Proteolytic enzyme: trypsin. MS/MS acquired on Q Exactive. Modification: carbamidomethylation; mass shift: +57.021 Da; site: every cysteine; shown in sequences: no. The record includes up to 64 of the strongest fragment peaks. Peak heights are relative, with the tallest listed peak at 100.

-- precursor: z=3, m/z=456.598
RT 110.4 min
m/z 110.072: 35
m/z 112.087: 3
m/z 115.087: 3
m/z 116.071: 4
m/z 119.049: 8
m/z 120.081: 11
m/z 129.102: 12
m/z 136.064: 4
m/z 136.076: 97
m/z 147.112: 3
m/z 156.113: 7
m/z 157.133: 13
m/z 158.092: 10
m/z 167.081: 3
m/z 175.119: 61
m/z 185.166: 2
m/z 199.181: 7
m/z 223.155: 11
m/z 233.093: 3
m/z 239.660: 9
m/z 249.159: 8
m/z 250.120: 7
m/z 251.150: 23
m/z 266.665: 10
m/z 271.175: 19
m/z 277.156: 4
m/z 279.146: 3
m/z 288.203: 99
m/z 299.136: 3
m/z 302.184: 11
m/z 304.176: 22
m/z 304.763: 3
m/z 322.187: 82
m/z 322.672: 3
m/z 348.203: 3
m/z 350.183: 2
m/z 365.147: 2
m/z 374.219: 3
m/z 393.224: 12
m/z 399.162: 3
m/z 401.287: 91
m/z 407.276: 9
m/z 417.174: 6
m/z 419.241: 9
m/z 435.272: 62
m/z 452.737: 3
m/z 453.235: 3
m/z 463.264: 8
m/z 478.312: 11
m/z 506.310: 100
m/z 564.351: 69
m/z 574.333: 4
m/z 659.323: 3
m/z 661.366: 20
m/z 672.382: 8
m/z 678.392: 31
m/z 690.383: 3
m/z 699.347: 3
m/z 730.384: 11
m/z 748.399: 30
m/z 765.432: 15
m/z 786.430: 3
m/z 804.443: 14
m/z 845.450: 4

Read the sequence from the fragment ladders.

Precursor (3+) at m/z 456.598: neutral mass 1366.772 Da.

Beginning at water plus a proton (19.018), read the y ions from the C-terminus:
y1 175.119: +156.101 = R
y2 288.203: +113.084 = L/I
y3 401.287: +113.084 = L/I
y4 564.351: +163.064 = Y
y5 678.392: +114.041 = N
y6 765.432: +87.040 = S
End of the y ladder to MH+: 602.35 = a stretch of undetermined residues

The b series goes from the N-terminus, and its starting value is a proton (1.007):
b? 322.187: +321.180 = a stretch of undetermined residues
b? 435.272: +113.085 = L/I
b? 506.310: +71.038 = A
b? 804.443: +298.133 = a stretch of undetermined residues

The complement of y 765.432 lies 97.04 from b 506.310: P

Combined: <321.180>LAPSNYLLR. These steps give only the mass of each gap. Mass does not tell L from I, so L stands for either.

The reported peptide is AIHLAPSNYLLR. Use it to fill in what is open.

AIH accounts for the 321.180 gap (calc. 321.180).
The whole peptide comes to 1366.772 Da, against 1366.772 measured.

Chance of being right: 99%
Explained peaks:
| m/z | ion |
|---|---|
| 506.310 | b5 |
| 288.203 | y2 |
| 136.076 | immonium Y |
| 401.287 | y3 |
| 322.187 | b3 |
| 564.351 | y4 |
| 435.272 | b4 |
| 175.119 | y1 |
| 110.072 | immonium H |
| 678.392 | y5 |
| 748.399 | y6-17 |
| 251.150 | int IH |
| 304.176 | b3-18 |
| 661.366 | y5-17 |
| 271.175 | y2-17 |
| 765.432 | y6 |
| 804.443 | b8 |
| 157.133 | a2 |
| 478.312 | a5 |
| 302.184 | b6^2 |
| 223.155 | int IH-28 |
| 158.092 | y1-17 |
| 407.276 | a4 |
| 419.241 | int HLAP |
| 249.159 | int YL-28 |
| 672.382 | b7-18 |
| 845.450 | y7-17 |
| 277.156 | int YL |
| 786.430 | b8-18 |
| 299.136 | int PSN |
| 112.087 | immonium R-17 |
| 365.147 | int SNY |